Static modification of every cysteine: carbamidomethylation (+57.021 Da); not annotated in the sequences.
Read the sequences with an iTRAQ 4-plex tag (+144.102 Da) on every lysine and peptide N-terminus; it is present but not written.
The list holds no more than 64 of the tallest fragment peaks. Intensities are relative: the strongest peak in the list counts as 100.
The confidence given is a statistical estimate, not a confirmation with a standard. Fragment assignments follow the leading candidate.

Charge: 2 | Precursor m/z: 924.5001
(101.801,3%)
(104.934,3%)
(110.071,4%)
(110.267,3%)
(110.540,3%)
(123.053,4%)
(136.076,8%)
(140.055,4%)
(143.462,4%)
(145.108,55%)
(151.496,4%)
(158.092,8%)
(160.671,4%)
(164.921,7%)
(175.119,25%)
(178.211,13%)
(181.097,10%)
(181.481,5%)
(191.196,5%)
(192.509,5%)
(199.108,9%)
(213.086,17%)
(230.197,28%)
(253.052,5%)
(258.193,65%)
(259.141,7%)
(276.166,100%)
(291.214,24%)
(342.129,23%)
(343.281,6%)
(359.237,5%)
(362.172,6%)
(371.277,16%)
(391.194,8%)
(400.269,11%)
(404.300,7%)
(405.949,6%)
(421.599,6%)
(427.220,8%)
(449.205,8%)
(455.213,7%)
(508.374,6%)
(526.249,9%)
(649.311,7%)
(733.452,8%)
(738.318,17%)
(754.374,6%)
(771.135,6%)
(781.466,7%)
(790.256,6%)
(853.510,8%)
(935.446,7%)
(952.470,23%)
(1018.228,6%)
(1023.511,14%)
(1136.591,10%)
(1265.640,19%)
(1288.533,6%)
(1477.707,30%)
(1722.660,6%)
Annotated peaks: 136.076 = imm. Y; 145.108 = intact tag; 158.092 = y1-NH3; 175.119 = y1; 181.097 = internal PT-H2O; 199.108 = internal PT; 213.086 = internal PD; 230.197 = a1; 258.193 = b1; 259.141 = y2-NH3; 276.166 = y2; 342.129 = internal PDE; 343.281 = a2; 362.172 = internal PTY; 371.277 = b2; 391.194 = y3; 449.205 = internal PTYS; 455.213 = internal IPDE; 526.249 = internal PDELA; 754.374 = y6; 935.446 = y8-NH3; 952.470 = y8; 1023.511 = y9; 1136.591 = y10; 1265.640 = y11; 1477.707 = y13
Peptide candidates:
#1 LIPDELAPTYSLDTR	confident
Elemental formula: C80[13C]3H134N19[15N]O27
Share of listed intensity explained: 70%
Backbone bonds with an ion: 10 of 14
Source protein: Echinoderm microtubule-associated protein-like 2 (Eml2, Q7TNG5)
Protein positions: 33-47
Cleavage: one end was not made by the enzyme

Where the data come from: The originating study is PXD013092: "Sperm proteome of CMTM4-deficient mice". The sample under study is from Mus musculus. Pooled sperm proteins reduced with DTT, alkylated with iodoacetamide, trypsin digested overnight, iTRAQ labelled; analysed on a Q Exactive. The sample: material: sperm; itraq mix: Cmtm4 knockout and wild type. Digestion enzyme: trypsin. MS/MS acquired on Q Exactive.